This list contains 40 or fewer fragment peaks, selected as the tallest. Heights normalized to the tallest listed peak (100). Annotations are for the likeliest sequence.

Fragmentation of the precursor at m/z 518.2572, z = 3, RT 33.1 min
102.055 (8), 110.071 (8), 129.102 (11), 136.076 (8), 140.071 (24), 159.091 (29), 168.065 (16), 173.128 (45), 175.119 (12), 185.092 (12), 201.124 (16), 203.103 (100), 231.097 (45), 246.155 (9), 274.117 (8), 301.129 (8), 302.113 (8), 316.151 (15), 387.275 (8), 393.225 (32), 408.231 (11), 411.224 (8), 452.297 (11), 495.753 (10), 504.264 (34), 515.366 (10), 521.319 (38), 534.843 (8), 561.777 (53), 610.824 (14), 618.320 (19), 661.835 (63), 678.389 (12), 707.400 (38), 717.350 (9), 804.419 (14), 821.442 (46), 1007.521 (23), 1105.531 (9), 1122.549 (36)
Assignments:
175.119 y1 +R
246.155 y2 +A
393.225 y3 +F
521.319 y4 +K
707.400 y5 +W
821.442 y6 +N
411.224 y6^2
1007.521 y7 +W
504.264 y7^2
1122.549 y8 +D
561.777 y8^2
618.320 y9^2 +L
661.835 y10^2 +S
231.097 b2 +TE
804.419 y6-NH3
495.753 y7-NH3^2
1105.531 y8-NH3
717.350 y11-H2O^2
203.103 a2
173.128 int SL-CO
201.124 int SL
274.117 int DW-CO
301.129 int WN
302.113 int DW
316.151 int SLD
102.055 immonium E
159.091 immonium W
Likeliest peptide: TESLDWNWKFAR
Reliability: very strong, 99%
Modifications: none | Elemental formula: C72H101N19O20 | Mass error: +1.8 ppm | Matched intensity: 83% | Cleavages seen: 10 of 11 | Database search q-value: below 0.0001 | Protein's organism: Akkermansia muciniphila | Stretches of unproven order: T1-E2

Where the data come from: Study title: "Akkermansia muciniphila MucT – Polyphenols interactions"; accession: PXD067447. Sample origin: Akkermansia muciniphila ATCC BAA-835. Sample details: strain: MucT (ATCC BAA-835); material: cells; medium: basal medium; treatment: vehicle control; time: 12 h. Protease: trypsin. Spectra were recorded on Orbitrap Exploris 480 using HCD fragmentation.